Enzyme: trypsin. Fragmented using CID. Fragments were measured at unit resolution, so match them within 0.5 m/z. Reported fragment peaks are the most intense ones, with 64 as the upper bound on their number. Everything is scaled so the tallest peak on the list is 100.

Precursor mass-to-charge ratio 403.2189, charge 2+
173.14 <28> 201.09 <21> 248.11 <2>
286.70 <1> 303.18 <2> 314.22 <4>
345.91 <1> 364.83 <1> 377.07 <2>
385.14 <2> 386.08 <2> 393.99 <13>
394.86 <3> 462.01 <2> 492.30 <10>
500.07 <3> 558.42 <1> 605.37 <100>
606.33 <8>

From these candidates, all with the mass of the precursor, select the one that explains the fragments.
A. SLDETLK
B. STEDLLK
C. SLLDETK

C; SLLDETK.

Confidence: good
Ions assigned:
a2 173.14
b2 201.09
y2 248.11
b3 314.22
prec-H2O²⁺ 393.99
y4 492.30
y5 605.37
y5 iso1 606.33